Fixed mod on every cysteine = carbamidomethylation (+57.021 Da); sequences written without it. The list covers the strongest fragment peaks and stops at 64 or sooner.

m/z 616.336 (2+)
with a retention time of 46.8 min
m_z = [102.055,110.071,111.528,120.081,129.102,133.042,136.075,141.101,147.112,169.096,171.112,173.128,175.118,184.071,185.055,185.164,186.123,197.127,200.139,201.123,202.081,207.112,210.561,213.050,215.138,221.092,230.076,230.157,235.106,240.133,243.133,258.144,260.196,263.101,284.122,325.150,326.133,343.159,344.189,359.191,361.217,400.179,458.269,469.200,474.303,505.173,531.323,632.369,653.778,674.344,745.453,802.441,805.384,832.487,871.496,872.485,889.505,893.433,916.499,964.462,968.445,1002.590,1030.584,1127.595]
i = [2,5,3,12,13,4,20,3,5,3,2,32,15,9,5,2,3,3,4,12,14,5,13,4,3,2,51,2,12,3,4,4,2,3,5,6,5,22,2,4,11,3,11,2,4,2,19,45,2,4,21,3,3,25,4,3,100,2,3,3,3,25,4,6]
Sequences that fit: {"NDLGSITGISVR": "high"}
Molecular formula: C51H90N16O19
Calculated monoisotopic mass: 1230.6568 Da
Explained intensity: 70%
Order taken from the database: N1-D2, S10-V11
Fragment annotation: 175.118 y1, 361.217 y3, 474.303 y4, 531.323 y5, 632.369 y6, 745.453 y7, 832.487 y8, 889.505 y9, 1002.590 y10, 230.076 b2, 343.159 b3, 400.179 b4, 344.189 y3-NH3, 871.496 y9-H2O, 872.485 y9-NH3, 213.050 b2-NH3, 325.150 b3-H2O, 326.133 b3-NH3, 469.200 b5-H2O, 202.081 a2, 171.112 int LG, 173.128 int SI-CO, 197.127 int IT-H2O, 201.123 int SI, 215.138 int IT, 240.133 int LGS-H2O, 258.144 int LGS, 359.191 int GSIT

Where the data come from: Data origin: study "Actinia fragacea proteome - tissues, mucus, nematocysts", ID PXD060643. The specimen is from Actinia fragacea. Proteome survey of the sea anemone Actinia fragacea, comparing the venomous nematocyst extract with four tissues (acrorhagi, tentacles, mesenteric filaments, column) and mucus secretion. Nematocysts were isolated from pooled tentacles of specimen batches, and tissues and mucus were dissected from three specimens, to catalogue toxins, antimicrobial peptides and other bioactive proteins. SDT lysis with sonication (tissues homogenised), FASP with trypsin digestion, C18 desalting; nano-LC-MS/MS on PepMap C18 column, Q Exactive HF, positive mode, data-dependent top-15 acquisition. Digestion protease: trypsin. These spectra were measured on Q Exactive HF.